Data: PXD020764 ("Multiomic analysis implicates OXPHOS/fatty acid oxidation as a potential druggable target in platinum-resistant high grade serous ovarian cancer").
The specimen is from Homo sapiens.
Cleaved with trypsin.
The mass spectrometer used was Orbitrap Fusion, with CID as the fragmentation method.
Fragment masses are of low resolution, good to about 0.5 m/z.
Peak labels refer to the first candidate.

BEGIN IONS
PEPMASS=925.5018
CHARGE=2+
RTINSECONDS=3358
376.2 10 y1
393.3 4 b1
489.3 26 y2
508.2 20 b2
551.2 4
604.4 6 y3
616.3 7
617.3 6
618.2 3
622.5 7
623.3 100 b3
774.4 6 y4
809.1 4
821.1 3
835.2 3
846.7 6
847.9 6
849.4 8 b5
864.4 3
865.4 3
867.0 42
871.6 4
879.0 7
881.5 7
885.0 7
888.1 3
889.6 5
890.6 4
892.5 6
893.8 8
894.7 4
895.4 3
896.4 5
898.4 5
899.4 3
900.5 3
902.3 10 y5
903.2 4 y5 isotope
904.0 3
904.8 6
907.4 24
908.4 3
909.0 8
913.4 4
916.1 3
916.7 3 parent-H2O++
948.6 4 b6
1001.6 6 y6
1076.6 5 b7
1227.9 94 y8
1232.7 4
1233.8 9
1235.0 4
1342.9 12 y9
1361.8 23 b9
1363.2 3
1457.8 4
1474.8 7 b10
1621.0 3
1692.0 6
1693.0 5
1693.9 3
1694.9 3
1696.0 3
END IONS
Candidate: (+229.16)-YDDPEVQK(+42.01)DIK(+229.16)
Match probability: 0.99
Mods: a TMT 6/10/11-plex tag on the N-terminus, acetylation on K8 and a TMT 6/10/11-plex tag on K11
Intensity explained: 57%
Protein match: Stress-70 protein, mitochondrial (HSPA9, P38646)
Neutral mass: 1848.989 Da
Order taken from the database: P4-E5